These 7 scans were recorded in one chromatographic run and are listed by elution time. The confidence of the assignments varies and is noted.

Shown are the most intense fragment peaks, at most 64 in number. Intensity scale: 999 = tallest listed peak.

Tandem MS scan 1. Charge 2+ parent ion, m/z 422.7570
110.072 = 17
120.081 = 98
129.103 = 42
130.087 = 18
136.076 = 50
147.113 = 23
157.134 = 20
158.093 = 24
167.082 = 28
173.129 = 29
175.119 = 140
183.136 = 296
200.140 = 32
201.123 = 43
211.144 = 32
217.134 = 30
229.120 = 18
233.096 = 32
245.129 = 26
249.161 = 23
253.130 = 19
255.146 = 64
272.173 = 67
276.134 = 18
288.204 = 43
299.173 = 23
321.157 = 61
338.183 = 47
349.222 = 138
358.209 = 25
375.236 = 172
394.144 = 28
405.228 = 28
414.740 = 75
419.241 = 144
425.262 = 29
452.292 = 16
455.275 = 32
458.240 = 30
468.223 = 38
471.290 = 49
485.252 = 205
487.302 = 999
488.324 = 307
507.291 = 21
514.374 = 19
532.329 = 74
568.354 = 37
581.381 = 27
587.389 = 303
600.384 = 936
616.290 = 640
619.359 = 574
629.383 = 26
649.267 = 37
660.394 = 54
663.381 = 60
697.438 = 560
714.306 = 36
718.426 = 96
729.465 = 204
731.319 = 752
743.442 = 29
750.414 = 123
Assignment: FPILQAR
Certainty: 95%
Order taken from the database: L4-A6
Fragment annotation: immonium F = 120.081, y1-NH3 = 158.093, y1 = 175.119, a2 = 217.134, b2 = 245.129, y6²⁺ = 349.222, b3 = 358.209, y4 = 487.302, y5 = 600.384, y6 = 697.438

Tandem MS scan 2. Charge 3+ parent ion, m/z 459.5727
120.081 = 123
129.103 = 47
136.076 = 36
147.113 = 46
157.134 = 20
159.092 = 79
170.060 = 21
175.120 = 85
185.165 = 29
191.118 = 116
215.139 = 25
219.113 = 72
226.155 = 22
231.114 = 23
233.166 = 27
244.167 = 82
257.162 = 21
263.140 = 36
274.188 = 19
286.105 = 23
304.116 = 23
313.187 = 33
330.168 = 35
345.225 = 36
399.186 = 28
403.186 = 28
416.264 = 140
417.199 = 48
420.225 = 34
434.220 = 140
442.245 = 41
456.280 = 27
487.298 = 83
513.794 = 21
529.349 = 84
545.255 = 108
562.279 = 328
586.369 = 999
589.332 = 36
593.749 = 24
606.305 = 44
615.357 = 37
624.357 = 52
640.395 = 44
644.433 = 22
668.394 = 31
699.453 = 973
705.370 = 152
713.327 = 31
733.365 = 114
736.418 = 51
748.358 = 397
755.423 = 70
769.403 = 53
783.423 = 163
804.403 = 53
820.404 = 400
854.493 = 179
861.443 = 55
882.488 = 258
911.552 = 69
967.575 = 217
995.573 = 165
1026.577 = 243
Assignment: VSSELLWQC(cam)VR
Certainty: 99%
Order taken from the database: V1-E4
Fragment annotation: immonium W = 159.092, y1 = 175.120, y2-NH3 = 257.162, y2 = 274.188, b4 = 403.186, y3 = 434.220, y4-NH3 = 545.255, y4 = 562.279, y5 = 748.358, y6 = 861.443
Another precursor seems to contribute: AFLGLAAVR, charge 2, m/z 459.28; its peaks: b2 = 219.113, y3 = 345.225, y4 = 416.264, y5 = 529.349, y6 = 586.369, y7 = 699.453

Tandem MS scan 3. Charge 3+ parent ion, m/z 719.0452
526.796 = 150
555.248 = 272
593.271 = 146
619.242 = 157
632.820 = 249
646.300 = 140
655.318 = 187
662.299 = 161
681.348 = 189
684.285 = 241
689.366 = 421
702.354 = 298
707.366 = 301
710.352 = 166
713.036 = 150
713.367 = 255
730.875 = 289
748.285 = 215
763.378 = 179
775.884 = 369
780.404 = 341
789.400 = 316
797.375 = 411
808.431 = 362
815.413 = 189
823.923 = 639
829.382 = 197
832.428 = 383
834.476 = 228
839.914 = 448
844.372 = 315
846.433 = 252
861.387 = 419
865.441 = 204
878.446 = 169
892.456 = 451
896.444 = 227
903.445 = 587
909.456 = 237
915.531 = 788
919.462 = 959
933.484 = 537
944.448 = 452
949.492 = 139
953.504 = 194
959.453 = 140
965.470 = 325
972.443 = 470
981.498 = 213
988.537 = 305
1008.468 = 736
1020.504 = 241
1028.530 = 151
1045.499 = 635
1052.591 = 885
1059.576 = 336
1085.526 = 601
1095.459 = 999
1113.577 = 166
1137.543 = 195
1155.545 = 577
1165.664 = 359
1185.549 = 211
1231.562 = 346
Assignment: QPLSDSSFQLHSLQQLQAK
Certainty: 60%
Fragment annotation: y9²⁺ = 526.796, b12-H2O²⁺ = 655.318, precursor-H2O³⁺ = 713.036, precursor-NH3³⁺ = 713.367, b14-H2O²⁺ = 775.884, b15-H2O²⁺ = 839.914, b8-H2O = 844.372, y15²⁺ = 865.441, b16-H2O²⁺ = 896.444, y8 = 915.531, b9-H2O = 972.443, y9 = 1052.591, b10-H2O = 1085.526, y10 = 1165.664

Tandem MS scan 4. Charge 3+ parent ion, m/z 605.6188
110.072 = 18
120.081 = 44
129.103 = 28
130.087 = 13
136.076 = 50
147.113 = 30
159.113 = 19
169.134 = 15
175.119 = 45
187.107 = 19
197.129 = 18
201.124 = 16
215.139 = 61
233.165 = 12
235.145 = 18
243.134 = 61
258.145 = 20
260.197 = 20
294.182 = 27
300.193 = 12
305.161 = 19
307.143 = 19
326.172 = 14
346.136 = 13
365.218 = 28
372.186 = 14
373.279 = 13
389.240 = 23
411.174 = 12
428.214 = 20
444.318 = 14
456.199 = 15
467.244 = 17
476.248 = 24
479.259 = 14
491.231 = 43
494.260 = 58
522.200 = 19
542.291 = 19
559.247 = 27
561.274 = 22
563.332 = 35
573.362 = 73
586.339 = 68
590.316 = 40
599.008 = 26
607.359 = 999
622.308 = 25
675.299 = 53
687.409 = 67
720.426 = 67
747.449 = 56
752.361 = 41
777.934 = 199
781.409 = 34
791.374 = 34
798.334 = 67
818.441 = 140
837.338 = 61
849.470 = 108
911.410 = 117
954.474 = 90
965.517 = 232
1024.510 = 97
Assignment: M(ox)KDTDTEEELIEAFK
Certainty: 90%
Order taken from the database: M1-E7
Fragment annotation: immonium F = 120.081, y1-H2O = 129.103, y1-NH3 = 130.087, y1 = 147.113, y2 = 294.182, b6-NH3²⁺ = 346.136, y3 = 365.218, b4-CH4SO = 428.214, y4-H2O = 476.248, y4 = 494.260, y5-NH3 = 590.316, y6 = 720.426, b7 = 837.338, y7 = 849.470
Another precursor seems to contribute: IEFMDQAILK, charge 2, m/z 604.33; its peaks: b2 = 243.134, y2 = 260.197, y3 = 373.279, y4 = 444.318, y7 = 818.441, y8 = 965.517

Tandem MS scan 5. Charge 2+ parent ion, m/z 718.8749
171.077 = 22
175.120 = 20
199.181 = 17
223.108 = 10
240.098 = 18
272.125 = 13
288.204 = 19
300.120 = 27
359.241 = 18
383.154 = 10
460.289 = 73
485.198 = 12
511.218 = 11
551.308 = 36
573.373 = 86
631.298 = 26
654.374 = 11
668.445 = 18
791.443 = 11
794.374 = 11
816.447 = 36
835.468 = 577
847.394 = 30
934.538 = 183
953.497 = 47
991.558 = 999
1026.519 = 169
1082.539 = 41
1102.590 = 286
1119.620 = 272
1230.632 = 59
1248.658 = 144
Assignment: STEQGVDFLTLAR
Certainty: 99%
Order taken from the database: S1-T2, D7-F8, L11-A12
Fragment annotation: b2-H2O = 171.077, y1 = 175.120, int GVD = 272.125, b3-H2O = 300.120, y3 = 359.241, y4 = 460.289, b5-H2O = 485.198, y10-H2O²⁺ = 551.308, y5 = 573.373, y7 = 835.468, y8 = 934.538, y9 = 991.558, y10-NH3 = 1102.590, y10 = 1119.620, y11 = 1248.658

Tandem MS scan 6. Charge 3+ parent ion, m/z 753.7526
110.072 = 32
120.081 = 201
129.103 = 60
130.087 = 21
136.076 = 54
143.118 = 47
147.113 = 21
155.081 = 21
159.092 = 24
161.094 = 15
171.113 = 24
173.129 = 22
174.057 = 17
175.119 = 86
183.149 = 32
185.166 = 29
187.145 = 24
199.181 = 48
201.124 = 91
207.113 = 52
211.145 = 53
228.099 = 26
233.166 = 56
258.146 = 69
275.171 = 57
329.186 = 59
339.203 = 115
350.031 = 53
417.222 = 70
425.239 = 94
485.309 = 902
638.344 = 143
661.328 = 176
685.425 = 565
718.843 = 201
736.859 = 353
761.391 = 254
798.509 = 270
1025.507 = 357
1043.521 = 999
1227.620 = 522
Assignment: STGVFLHDVSLASFLSLPLQK
Certainty: 90%
Order taken from the database: S1-S10, L11-F14, S16-L17, P18-L19
Fragment annotation: immonium H = 110.072, immonium F = 120.081, y1-H2O = 129.103, y1-NH3 = 130.087, y1 = 147.113, a2 = 161.094, int SL-CO = 173.129, int LP-CO = 183.149, int SL = 201.124, int LP = 211.145, b3-H2O = 228.099, y2-NH3 = 258.146, y2 = 275.171, int PLQ = 339.203, y4 = 485.309, y6 = 685.425, y7 = 798.509, b10-H2O = 1025.507, b10 = 1043.521

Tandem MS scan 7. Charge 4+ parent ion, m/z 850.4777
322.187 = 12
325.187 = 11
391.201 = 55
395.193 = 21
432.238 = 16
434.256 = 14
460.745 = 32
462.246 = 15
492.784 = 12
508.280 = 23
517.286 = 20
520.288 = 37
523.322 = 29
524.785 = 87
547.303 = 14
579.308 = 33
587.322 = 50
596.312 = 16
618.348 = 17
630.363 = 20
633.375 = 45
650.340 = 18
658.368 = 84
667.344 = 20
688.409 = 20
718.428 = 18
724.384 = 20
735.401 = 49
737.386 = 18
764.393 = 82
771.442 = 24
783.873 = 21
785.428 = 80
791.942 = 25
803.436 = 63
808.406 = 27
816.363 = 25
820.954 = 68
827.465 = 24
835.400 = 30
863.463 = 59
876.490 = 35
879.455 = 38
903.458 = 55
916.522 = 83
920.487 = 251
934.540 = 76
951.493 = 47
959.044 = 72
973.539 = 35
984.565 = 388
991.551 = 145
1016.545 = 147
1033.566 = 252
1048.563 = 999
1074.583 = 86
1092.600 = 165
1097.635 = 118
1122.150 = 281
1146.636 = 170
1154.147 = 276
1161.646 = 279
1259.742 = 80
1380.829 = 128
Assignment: TPHALLTSLGTPPAELANAVGLLLPVQHPVPM(ox)K
Certainty: 90%
Order taken from the database: T1-L5, T7-L9, P12-L23, V26-Q27, P29-V30, P31-K33
Fragment annotation: int HAL = 322.187, int PVQ = 325.187, y3 = 391.201, int PPAE = 395.193, int PVQH = 462.246, y9-CH4SO²⁺ = 492.784, int PPAEL = 508.280, b5 = 520.288, y5-CH4SO = 523.322, y9²⁺ = 524.785, y5 = 587.322, b6 = 633.375, int PVQHPV = 658.368, y6 = 724.384, y23³⁺ = 803.436, y7-NH3 = 835.400, b9-H2O = 916.522, b9 = 934.540, y8 = 951.493, b10-H2O = 973.539, y9-CH4SO = 984.565, b10 = 991.551, y9 = 1048.563, b11-H2O = 1074.583, b11 = 1092.600, y22-CH4SO²⁺ = 1122.150, y22²⁺ = 1154.147, y10 = 1161.646, y13-CH4SO = 1380.829

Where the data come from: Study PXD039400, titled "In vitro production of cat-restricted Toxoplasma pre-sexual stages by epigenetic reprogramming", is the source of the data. Species listed for the study: Homo sapiens and Toxoplasma gondii RH. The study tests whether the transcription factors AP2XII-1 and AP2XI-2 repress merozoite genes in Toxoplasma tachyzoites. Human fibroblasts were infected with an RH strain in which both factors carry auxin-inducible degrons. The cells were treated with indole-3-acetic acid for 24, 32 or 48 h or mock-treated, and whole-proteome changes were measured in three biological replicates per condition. Experimental condition: strain: RH AP2XII-1 mAID / AP2XI-2 mAID; material: infected human foreskin fibroblast cells; genotype: AP2XII-1 and AP2XI-2 conditional double knockdown (auxin-inducible degron); treatment: indole-3-acetic acid (AP2 depletion); time: 48 h; medium: DMEM with 10% fetal bovine serum. The digesting enzyme was trypsin. Run on Q Exactive HF.